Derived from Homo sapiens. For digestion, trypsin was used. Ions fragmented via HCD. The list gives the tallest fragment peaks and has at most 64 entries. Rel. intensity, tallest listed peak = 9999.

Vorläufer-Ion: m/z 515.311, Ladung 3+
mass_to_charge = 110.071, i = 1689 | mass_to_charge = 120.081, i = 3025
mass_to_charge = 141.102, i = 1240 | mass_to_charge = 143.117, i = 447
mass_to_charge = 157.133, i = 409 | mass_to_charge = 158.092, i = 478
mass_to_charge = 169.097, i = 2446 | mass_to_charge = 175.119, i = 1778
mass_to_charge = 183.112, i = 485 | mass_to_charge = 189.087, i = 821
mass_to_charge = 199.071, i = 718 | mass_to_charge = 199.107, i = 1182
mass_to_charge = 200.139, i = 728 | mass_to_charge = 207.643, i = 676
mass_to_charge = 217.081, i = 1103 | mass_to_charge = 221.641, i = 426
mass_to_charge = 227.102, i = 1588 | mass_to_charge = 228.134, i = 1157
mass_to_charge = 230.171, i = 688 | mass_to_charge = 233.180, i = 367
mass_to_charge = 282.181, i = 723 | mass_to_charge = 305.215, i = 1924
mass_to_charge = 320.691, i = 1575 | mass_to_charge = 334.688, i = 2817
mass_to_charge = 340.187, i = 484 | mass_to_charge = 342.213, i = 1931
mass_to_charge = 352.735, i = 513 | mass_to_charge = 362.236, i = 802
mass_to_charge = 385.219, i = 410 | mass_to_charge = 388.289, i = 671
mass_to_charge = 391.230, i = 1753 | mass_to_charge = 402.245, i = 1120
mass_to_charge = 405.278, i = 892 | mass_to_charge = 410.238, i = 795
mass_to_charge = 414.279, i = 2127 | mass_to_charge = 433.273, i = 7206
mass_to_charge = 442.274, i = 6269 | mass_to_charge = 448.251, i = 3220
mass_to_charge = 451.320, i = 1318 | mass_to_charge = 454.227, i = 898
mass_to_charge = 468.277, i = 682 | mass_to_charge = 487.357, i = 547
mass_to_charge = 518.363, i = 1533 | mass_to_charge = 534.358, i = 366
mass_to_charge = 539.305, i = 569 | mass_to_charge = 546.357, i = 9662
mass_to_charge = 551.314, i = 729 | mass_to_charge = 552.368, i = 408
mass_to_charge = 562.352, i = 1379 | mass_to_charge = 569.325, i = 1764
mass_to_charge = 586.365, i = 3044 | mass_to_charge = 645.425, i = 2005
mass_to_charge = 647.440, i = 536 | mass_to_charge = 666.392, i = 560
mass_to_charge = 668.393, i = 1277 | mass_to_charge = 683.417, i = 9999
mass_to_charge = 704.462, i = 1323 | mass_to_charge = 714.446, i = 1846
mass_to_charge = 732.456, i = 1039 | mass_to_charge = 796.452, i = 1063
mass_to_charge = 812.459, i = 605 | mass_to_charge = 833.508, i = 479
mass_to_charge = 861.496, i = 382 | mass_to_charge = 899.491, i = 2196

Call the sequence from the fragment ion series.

Precursor m/z 515.311 at 3+ works out to 1542.911 Da neutral mass.

Here is the y series, read from the C-terminus and starting from water plus a proton (19.018):
y1 175.119: +156.101 = R
y3 402.245: +227.126 = a gap that fits A + R, or L/I + N, or Q + V (order open)
y5 586.365: +184.120 = a gap that fits A + L/I (order open)
y6 683.417: +97.052 = P
y7 812.459: +129.042 = E
y8 899.491: +87.032 = S
From the end of the y ladder to the whole peptide (MH+): 644.43 = a gap of unknown composition

b ladder, read from the N-terminal end, beginning with a proton (1.007):
b1 362.236: +361.229 = G with the terminal +304.21
b2 433.273: +71.037 = A
b3 546.357: +113.084 = L/I
b4 645.425: +99.068 = V
b5 732.456: +87.031 = S
b6 861.496: +129.040 = E

Sequence with mass gaps: (+304.21)-GALVSEP[184.120][227.126]R. Read L as L or I.

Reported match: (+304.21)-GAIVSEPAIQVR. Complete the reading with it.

Gap 184.120 -> AI (184.121)
Gap 227.126 -> QV (227.127)
Total: 1542.905 Da calculated, 1542.911 Da from the precursor.

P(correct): 0.99
Matched peaks:
141.102 → int. PA-CO
158.092 → y1-NH3
169.097 → int. PA
175.119 → y1
189.087 → int. SE-CO
199.071 → int. SE-H2O
199.107 → int. EP-CO
200.139 → int. QV-CO
217.081 → int. SE
227.102 → int. EP
228.134 → int. QV
282.181 → int. PAI
305.215 → whole tag
342.213 → y6++
362.236 → b1
385.219 → y3-NH3
402.245 → y3
405.278 → a2
410.238 → int. PAIQ
433.273 → b2
518.363 → a3
546.357 → b3
586.365 → y5
645.425 → b4
666.392 → y6-NH3
683.417 → y6
704.462 → a5
714.446 → b5-H2O
732.456 → b5
812.459 → y7
833.508 → a6
861.496 → b6
899.491 → y8